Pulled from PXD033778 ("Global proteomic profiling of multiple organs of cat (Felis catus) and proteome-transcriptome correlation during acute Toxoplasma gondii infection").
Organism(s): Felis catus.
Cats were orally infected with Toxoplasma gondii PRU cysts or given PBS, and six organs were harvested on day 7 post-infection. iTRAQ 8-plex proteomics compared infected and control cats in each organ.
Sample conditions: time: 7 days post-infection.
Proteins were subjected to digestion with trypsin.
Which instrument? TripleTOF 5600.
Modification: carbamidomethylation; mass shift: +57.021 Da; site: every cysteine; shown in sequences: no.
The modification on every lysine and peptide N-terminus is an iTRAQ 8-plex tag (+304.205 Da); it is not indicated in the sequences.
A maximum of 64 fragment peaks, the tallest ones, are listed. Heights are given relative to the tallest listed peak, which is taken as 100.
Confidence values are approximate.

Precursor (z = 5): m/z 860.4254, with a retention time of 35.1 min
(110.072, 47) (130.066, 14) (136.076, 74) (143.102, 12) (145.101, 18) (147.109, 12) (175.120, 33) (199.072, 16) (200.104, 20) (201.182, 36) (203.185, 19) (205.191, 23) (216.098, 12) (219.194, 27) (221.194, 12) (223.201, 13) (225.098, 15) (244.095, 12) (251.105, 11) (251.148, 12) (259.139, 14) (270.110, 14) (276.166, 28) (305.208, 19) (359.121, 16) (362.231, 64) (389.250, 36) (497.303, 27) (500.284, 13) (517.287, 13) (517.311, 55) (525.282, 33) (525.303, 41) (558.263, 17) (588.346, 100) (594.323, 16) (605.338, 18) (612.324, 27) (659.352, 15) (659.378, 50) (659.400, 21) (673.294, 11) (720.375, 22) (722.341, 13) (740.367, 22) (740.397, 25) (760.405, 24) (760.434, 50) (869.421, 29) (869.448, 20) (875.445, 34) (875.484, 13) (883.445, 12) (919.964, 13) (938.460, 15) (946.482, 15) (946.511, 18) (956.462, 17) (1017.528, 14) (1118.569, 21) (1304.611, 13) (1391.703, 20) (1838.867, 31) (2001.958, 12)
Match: GYSQESYDGKDYIALNEDLHSWTAADTAAQITR (confidence 99%)
Mods: only the fixed ones
Formula: C174[13C]14H285N49[15N]2O64
Precursor mass error: -2.8 ppm
Backbone bonds with an ion: 20 of 32
Protein: MHC class I antigen (FLAI-E, A0A516V164)
Location: 136-168
Measured neutral mass: 4297.091 Da
Ions assigned: 175.12 is y1; 276.17 is y2; 389.25 is y3; 517.31 is y4; 588.35 is y5; 659.38 is y6; 760.43 is y7; 875.45 is y8; 946.48 is y9; 1017.53 is y10; 1118.57 is y11; 1391.70 is y13; 362.23 is b1; 525.30 is b2; 612.32 is b3; 740.40 is b4; 869.42 is b5; 956.46 is b6; 1838.87 is b11; 919.96 is b11^2+; 2001.96 is b12; 259.14 is y2-17; 500.28 is y4-17; 594.32 is b3-18; 938.46 is b6-18; 497.30 is a2; 200.10 is internal AQ; 216.10 is internal SQ; 225.10 is internal HS; 251.15 is internal LH; 359.12 is internal NED; 110.07 is Imm-H; 136.08 is Imm-Y